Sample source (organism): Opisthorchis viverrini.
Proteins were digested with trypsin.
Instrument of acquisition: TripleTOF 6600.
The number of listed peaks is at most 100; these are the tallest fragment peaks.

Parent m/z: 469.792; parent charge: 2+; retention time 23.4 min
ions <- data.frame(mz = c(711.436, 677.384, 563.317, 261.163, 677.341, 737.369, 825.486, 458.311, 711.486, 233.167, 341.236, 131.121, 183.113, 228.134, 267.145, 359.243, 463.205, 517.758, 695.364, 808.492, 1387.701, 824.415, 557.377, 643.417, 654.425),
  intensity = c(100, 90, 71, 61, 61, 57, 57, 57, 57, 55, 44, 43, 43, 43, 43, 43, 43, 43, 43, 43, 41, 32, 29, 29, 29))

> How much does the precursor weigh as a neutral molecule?
937.569 Da, the result of (m/z minus 1.00728) times 2.

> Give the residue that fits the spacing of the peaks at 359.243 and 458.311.
That is a gap of 99.068, so it matches valine (V) (residue mass 99.068).

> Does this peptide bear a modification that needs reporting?
No, none.

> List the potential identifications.
LNGPVVLAR
Confidence: near certain, 99%

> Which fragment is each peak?
359.243: y3, 458.311: y4, 557.377: y5, 654.425: y6, 825.486: y8, 228.134: b2, 267.145: b3-18, 563.317: b6-17

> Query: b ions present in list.
b2.

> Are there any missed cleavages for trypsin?
Missed cleavages: none.

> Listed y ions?
y3, y4, y5, y6 and y8.